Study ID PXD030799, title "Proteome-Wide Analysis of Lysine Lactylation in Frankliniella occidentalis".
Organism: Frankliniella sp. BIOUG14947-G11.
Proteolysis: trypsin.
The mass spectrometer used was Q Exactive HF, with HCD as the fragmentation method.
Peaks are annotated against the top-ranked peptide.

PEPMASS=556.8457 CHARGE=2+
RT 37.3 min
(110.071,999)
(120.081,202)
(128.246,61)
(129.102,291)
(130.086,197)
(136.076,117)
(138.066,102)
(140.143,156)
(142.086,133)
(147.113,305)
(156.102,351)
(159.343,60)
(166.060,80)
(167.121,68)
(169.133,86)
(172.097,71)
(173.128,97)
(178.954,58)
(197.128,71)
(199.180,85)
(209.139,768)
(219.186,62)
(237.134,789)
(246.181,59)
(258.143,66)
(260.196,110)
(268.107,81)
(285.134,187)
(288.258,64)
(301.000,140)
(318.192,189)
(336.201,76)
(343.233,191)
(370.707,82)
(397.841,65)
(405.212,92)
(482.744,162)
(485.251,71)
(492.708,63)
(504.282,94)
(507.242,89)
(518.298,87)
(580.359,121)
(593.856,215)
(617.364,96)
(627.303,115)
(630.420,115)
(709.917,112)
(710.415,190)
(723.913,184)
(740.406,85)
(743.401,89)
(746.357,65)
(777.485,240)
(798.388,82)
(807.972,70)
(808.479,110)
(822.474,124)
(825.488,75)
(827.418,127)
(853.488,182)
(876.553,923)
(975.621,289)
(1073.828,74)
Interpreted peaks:
* 147.11 = y1
* 260.20 = y2
* 630.42 = y5
* 777.49 = y6
* 876.55 = y7
* 975.62 = y8
* 237.13 = b2
* 336.20 = b3
* 740.41 = b6
* 370.71 = b6++
* 853.49 = b7
* 129.10 = y1-H2O
* 130.09 = y1-NH3
* 318.19 = b3-H2O
* 209.14 = a2
* 258.14 = int(GK(lac))
* 405.21 = int(FGK(lac))
* 504.28 = int(VFGK(lac))
* 518.30 = int(FGK(lac)I)
* 110.07 = immonium H
* 120.08 = immonium F
Best hit: HVVFGK(lac)IIK
Confidence in the match: high
Alternatives: none in contention
Mods: lactylation on K6
Theoretical neutral mass: 1111.6754 Da
Bond coverage: 7 of 8
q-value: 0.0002
Protein match: Peptidyl-prolyl cis-trans isomerase (LOC113209968, A0A6J1SRT3)
Protein positions: 160-168